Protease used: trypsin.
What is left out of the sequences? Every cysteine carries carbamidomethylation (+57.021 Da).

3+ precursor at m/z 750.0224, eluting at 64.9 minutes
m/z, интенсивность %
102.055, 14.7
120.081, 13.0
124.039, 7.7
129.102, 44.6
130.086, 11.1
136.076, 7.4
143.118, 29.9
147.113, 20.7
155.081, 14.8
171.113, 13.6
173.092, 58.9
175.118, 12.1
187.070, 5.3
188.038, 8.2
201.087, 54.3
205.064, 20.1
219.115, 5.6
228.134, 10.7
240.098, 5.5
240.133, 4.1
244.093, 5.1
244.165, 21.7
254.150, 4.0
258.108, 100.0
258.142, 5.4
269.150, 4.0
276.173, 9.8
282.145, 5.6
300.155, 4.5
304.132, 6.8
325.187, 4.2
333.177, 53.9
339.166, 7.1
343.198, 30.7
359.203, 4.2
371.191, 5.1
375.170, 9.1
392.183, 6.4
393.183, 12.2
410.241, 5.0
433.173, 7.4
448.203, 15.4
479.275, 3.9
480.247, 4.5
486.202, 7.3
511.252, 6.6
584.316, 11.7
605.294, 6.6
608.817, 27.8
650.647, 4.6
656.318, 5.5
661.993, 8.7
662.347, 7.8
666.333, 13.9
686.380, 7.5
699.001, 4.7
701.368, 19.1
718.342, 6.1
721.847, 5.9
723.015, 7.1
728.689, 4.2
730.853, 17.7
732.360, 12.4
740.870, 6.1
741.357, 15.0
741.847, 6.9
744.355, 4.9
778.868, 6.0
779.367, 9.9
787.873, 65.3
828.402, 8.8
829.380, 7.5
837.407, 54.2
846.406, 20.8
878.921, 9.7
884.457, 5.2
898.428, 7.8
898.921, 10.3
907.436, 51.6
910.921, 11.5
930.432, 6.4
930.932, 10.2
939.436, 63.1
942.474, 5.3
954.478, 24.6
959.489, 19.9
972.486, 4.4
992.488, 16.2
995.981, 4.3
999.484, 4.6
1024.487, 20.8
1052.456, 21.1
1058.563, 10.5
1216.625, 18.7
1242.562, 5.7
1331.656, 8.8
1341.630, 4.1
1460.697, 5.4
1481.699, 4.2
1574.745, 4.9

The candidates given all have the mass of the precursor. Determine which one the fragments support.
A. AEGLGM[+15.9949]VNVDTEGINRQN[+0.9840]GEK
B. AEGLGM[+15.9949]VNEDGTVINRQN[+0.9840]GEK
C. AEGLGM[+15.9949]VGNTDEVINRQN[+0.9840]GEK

Pick B, AEGLGM[+15.9949]VNEDGTVINRQN[+0.9840]GEK. Looking at matched b and y ions, we get 19 for A, 24 for B and 18 for C.

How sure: 99%
Fragment ions: 102.055 -> immonium E, 129.102 -> y1-18, 130.086 -> y1-17, 143.118 -> GL-28 internal, 147.113 -> y1, 171.113 -> GL internal, 173.092 -> a2, 187.070 -> EG internal, 201.087 -> b2, 205.064 -> GM[+15.9949] internal, 228.134 -> IN internal, 240.098 -> b3-18, 244.093 -> NE internal, 258.108 -> b3, 258.142 -> y2-18, 282.145 -> EGL-18 internal, 300.155 -> EGL internal, 304.132 -> GM[+15.9949]V internal, 333.177 -> y3, 343.198 -> a4, 371.191 -> b4, 375.170 -> GLGM[+15.9949] internal, 448.203 -> y4, 480.247 -> y8^2, 511.252 -> b6-64, 608.817 -> y11^2, 666.333 -> y12^2, 721.847 -> y13-18^2, 728.689 -> prec-64^3, 730.853 -> y13^2, 732.360 -> y6, 778.868 -> y14-18^2, 779.367 -> y14-17^2, 787.873 -> y14^2, 828.402 -> y7-18, 829.380 -> y7-17, 837.407 -> y15^2, 846.406 -> y7, 878.921 -> y16-64^2, 907.436 -> y17-64^2, 910.921 -> y16^2, 930.432 -> y17-18^2, 930.932 -> y17-18^2+i, 939.436 -> y17^2, 959.489 -> y8, 992.488 -> y19-64^2, 995.981 -> y18^2, 1024.487 -> y19^2, 1058.563 -> y9, 1216.625 -> y11, 1331.656 -> y12, 1460.697 -> y13, 1574.745 -> y14